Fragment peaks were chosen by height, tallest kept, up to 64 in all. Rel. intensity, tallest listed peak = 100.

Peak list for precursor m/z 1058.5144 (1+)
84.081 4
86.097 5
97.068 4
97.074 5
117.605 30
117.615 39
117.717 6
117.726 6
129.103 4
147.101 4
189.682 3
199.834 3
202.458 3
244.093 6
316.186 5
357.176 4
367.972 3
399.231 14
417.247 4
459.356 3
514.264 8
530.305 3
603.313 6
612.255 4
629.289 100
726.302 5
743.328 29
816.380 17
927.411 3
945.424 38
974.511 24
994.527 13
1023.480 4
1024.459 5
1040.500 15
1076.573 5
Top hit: LERDDNPSL (firm)
Chemical formula: C43H71N13O18 | Calculated mass: 1057.5040 Da | Matched intensity: 56% | Order not fixed by the main ion series: P7-S8
Peak identities:
* 86.097 = L/I immonium
* 316.186 = y3
* 399.231 = b3
* 514.264 = b4
* 612.255 = b5-NH3
* 629.289 = b5
* 726.302 = b6-NH3
* 743.328 = b6
* 816.380 = y7
* 927.411 = b8
* 945.424 = y8
* 1040.500 = parent-H2O

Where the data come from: Source species: Homo sapiens. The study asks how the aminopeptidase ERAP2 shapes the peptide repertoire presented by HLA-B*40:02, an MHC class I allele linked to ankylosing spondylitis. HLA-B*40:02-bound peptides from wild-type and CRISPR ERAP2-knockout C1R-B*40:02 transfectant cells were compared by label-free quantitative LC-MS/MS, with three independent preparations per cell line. Experimental condition: strain: HMy2.C1R transfected with HLA-B*40:02; material: B lymphoblastoid cells; extract: HLA class I-bound peptides (W6/32 immunoaffinity, acid elution). The peptides were measured without protease digestion. Fragmentation: HCD; instrument: Q Exactive.